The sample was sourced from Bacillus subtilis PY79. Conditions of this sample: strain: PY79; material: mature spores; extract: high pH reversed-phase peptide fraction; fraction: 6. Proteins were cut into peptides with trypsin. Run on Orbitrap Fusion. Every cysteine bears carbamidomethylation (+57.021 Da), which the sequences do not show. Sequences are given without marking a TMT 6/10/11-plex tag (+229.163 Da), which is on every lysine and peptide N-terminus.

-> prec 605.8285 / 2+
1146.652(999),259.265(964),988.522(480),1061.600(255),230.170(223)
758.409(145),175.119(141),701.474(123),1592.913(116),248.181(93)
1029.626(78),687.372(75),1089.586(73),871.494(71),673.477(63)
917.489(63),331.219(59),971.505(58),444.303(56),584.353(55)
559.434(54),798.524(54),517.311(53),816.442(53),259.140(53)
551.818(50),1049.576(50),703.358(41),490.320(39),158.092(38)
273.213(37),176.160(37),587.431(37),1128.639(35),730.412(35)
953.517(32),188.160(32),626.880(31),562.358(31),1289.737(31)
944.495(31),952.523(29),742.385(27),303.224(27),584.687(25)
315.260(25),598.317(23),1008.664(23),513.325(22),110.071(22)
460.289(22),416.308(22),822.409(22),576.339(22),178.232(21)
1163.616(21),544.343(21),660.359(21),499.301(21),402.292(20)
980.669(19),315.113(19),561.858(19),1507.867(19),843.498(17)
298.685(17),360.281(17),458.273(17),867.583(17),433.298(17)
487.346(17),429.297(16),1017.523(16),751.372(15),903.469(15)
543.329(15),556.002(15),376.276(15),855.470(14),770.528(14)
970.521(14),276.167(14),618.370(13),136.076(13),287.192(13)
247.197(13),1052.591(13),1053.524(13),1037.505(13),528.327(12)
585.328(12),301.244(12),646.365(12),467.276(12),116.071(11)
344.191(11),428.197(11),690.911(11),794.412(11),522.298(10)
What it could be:
- TICM(ox)AITR - 0.90
Monoisotopic mass: 1209.6413 Da; Backbone bonds with an ion: 6 of 7; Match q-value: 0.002; Protein match: Probable N-acetyl-alpha-D-glucosaminyl L-malate deacetylase 2 (bshB2, O31857); Organism: Bacillus subtilis; Observed mass: 1209.642 Da; Order not fixed by the main ion series: C3-M4
Assigned peaks:
  158.092 y1-17
  175.119 y1
  230.170 tag ion
  259.140 y2-17
  276.167 y2
  303.224 a1
  331.219 b1
  416.308 a2
  444.303 b2
  460.289 y4
  543.329 y5-64
  576.339 a3
  687.372 b4-64
  703.358 y6-64
  751.372 b4
  758.409 b5-64
  794.412 a5
  816.442 y7-64
  822.409 b5
  871.494 b6-64
  917.489 b6-18